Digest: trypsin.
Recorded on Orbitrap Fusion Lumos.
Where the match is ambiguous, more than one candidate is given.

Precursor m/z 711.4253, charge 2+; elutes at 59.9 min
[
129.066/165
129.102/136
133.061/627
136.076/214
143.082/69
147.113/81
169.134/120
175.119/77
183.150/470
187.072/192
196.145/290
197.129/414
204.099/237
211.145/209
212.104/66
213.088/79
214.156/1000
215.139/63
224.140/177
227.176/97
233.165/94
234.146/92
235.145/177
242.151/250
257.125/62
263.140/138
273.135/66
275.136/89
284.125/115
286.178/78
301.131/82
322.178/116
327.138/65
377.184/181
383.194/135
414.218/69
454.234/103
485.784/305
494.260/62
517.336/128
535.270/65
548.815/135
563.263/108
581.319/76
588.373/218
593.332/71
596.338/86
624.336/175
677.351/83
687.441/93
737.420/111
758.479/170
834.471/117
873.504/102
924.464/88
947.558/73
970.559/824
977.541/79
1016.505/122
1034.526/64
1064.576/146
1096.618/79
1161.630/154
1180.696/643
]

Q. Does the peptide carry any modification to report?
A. None to report.

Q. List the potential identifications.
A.
  QIPLPDAVSGLIAK [0.99]

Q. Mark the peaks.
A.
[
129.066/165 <?>
129.102/136 <y(1)-H2O>
133.061/627 <?>
136.076/214 <?>
143.082/69 <?>
147.113/81 <y(1)>
169.134/120 <?>
175.119/77 <?>
183.150/470 <?>
187.072/192 <?>
196.145/290 <?>
197.129/414 <?>
204.099/237 <?>
211.145/209 <?>
212.104/66 <?>
213.088/79 <?>
214.156/1000 <a(2)>
215.139/63 <?>
224.140/177 <b(2)-H2O>
227.176/97 <?>
233.165/94 <?>
234.146/92 <?>
235.145/177 <?>
242.151/250 <b(2)>
257.125/62 <?>
263.140/138 <?>
273.135/66 <?>
275.136/89 <?>
284.125/115 <int. PDA>
286.178/78 <?>
301.131/82 <?>
322.178/116 <b(3)-NH3>
327.138/65 <?>
377.184/181 <?>
383.194/135 <int. PDAV>
414.218/69 <?>
454.234/103 <?>
485.784/305 <y(10)++>
494.260/62 <int. PLPDA>
517.336/128 <?>
535.270/65 <?>
548.815/135 <?>
563.263/108 <?>
581.319/76 <?>
588.373/218 <y(6)>
593.332/71 <int. PLPDAV>
596.338/86 <?>
624.336/175 <?>
677.351/83 <?>
687.441/93 <y(7)>
737.420/111 <?>
758.479/170 <y(8)>
834.471/117 <b(8)>
873.504/102 <y(9)>
924.464/88 <?>
947.558/73 <?>
970.559/824 <y(10)>
977.541/79 <?>
1016.505/122 <?>
1034.526/64 <?>
1064.576/146 <?>
1096.618/79 <?>
1161.630/154 <?>
1180.696/643 <y(12)>
]

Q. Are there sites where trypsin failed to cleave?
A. Missed cleavages: none.

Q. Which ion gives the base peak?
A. m/z 214.156: a(2), the first 2 residues (QI), charge 1+, minus CO.

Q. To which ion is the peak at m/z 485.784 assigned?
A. You are looking at y(10)++ at m/z 485.784, which corresponds to the last 10 residues (PDAVSGLIAK), charge 2+.

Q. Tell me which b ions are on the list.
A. b2 and b8.